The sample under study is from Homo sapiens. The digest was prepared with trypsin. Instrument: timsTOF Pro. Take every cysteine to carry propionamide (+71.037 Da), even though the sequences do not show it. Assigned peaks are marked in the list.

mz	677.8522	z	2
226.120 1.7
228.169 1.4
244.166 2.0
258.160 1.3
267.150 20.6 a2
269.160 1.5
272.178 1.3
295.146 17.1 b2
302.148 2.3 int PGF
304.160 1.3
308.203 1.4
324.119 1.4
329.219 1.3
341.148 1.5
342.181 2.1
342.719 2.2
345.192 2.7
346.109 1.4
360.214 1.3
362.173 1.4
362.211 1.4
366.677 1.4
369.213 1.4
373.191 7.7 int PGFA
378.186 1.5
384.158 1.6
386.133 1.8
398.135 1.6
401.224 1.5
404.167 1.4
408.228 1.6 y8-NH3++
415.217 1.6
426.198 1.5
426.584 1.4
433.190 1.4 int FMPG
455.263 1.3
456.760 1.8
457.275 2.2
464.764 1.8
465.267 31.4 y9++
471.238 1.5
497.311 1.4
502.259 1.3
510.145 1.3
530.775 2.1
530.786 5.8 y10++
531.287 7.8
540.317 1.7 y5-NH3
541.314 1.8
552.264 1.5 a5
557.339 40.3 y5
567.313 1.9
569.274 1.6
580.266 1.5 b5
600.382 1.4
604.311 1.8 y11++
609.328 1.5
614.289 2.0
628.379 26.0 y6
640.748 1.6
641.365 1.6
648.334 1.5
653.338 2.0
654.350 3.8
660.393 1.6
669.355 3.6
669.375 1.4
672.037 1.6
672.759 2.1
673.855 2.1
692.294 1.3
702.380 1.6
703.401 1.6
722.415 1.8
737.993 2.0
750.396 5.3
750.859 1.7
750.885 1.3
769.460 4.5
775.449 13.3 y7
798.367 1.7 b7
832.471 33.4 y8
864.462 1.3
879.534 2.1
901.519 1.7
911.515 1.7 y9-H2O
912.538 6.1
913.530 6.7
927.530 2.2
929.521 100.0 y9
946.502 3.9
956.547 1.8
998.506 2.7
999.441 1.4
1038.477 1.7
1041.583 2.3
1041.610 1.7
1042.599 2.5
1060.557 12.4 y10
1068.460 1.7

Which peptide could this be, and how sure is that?
#1 FFMPGFAPLTAR (firm)